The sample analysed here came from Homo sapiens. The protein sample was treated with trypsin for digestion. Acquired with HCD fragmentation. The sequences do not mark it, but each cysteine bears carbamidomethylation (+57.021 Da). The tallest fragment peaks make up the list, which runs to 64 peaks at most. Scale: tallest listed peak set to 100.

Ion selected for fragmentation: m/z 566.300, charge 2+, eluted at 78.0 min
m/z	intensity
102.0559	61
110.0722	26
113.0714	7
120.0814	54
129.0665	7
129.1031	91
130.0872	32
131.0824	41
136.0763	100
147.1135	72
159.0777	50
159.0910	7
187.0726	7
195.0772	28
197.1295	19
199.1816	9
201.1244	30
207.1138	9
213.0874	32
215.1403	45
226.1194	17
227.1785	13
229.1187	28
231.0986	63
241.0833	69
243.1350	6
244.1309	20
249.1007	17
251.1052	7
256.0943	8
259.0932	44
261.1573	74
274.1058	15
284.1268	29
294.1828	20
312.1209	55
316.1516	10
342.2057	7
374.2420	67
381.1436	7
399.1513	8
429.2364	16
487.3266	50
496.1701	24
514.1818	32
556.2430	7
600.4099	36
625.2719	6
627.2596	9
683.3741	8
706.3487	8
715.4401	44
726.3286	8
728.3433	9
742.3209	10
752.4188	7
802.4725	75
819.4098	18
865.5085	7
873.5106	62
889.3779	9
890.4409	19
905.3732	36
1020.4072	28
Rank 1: EEASDLLLNK, 0.80; or EEASN(deam)ILLNK, 0.10
Fragment ions under the best match:
mz,ion
147.1135,y1 +K
261.1573,y2 +N
374.2420,y3 +L
487.3266,y4 +L
600.4099,y5 +L
715.4401,y6 +D
802.4725,y7 +S
873.5106,y8 +A
259.0932,b2 +EE
129.1031,y1-H2O
130.0872,y1-NH3
244.1309,y2-NH3
241.0833,b2-H2O
312.1209,b3-H2O
399.1513,b4-H2O
514.1818,b5-H2O
627.2596,b6-H2O
102.0559,a1
231.0986,a2
131.0824,internal AS-CO
159.0777,internal AS
199.1816,internal LL-CO
201.1244,internal DL-CO
227.1785,internal LL
229.1187,internal DL
256.0943,internal ASD-H2O
274.1058,internal ASD
316.1516,internal SDL
342.2057,internal DLL
429.2364,internal SDLL